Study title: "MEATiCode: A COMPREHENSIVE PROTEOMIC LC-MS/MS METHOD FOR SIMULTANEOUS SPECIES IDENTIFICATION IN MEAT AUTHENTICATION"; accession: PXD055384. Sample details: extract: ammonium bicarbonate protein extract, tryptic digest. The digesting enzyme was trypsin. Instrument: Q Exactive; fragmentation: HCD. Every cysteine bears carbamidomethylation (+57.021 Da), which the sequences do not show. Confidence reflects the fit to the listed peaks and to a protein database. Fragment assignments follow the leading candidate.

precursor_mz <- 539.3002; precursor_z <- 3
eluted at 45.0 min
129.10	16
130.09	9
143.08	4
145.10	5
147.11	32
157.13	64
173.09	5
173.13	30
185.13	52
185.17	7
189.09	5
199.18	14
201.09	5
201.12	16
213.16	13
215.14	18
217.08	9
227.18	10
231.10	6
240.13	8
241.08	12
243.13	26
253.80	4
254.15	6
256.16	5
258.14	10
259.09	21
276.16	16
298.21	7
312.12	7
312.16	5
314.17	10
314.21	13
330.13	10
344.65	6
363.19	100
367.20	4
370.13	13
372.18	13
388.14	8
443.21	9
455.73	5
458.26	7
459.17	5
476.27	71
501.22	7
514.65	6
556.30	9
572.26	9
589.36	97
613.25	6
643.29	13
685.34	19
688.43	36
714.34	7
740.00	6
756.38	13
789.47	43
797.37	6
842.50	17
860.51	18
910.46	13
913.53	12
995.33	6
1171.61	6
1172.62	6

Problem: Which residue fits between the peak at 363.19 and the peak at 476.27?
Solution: The spacing of 113.08 matches leucine or isoleucine (L/I), whose residue mass is 113.08.

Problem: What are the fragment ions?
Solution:
147.11,y1 +K
276.16,y2 +E
363.19,y3 +S
476.27,y4 +I
589.36,y5 +L
688.43,y6 +V
789.47,y7 +T
860.51,y8 +A
185.13,b2 +LA
298.21,b3 +L
556.30,b5 +EE
685.34,b6 +E
756.38,b7 +A
129.10,y1-H2O
130.09,y1-NH3
258.14,y2-H2O
173.09,y3-H2O²⁺
458.26,y4-H2O
842.50,y8-H2O
913.53,y9-H2O
1171.61,y11-H2O
910.46,b9-H2O
157.13,a2
143.08,internal AA
173.13,internal TV-CO
185.17,internal VL-CO
189.09,internal SE-CO
199.18,internal LI-CO
201.09,internal EA
201.12,internal TV
213.16,internal VL
215.14,internal LE-CO
217.08,internal SE
227.18,internal LI
231.10,internal EE-CO
241.08,internal EE-H2O
243.13,internal LE
259.09,internal EE
312.12,internal EEA-H2O
314.17,internal ALE
314.21,internal TVL
330.13,internal EEA
370.13,internal EEE-H2O
372.18,internal LEE
388.14,internal EEE
443.21,internal ALEE
459.17,internal EEEA
501.22,internal LEEE
1172.62,y11-H2O 13C

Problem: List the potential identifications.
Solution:
1) LALEEEAATVLISEK | very high

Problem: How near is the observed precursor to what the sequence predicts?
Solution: The theoretical value, m/z 539.2978, yields a relative error of +4.4 ppm.

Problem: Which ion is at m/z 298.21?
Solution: m/z 298.21 is assigned as b3, that is, the first 3 residues (LAL), charge 1+.

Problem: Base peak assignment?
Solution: The peak at m/z 363.19 is assigned to y3, which represents the last 3 residues (SEK), charge 1+.